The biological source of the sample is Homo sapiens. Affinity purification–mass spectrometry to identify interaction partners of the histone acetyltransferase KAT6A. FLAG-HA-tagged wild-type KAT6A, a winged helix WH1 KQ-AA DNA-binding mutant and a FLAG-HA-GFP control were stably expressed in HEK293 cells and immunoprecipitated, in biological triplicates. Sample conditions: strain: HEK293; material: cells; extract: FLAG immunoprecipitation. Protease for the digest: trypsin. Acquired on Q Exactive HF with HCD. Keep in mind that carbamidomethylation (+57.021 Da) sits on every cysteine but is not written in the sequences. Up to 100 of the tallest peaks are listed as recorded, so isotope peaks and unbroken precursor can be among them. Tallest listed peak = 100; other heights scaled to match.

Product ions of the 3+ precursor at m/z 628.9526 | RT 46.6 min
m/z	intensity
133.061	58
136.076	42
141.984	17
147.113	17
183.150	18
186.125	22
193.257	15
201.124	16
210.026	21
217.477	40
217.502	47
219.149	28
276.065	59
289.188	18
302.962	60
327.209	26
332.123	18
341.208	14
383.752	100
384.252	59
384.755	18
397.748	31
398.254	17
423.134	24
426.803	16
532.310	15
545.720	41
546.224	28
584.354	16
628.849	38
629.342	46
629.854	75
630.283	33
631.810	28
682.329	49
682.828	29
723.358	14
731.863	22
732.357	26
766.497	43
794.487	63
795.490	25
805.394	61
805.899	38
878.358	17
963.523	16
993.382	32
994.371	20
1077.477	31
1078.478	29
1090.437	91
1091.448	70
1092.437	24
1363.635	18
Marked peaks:
147.113 y1
289.188 y3
532.310 y5
1077.477 y9
631.810 y11^2
1363.635 y12
682.329 y12^2
731.863 y13^2
805.394 y14^2
276.065 b2
423.134 b3
201.124 y2-17
723.358 y13-17^2
682.828 y12^2 iso1
805.899 y14^2 iso1
1078.478 y9 iso1
Proposed sequence: DCFVTGKWEDDKDAAK, high, 99%
Modified residues: only the fixed ones
Chemical formula: C81H121N21O29S
Precursor error: -0.0 ppm
Explained intensity: 25%
Backbone bonds with an ion: 8 of 15
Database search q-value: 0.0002
Residues whose order the peaks leave open: D1-C2, G6-K7, W8-D11, K12-D13
Apparently also in the isolation window: RKELGPLPDDDDMASPK (3+), giving b5 584.354, b7 794.487, y8 878.358, y9 993.382, y10 1090.437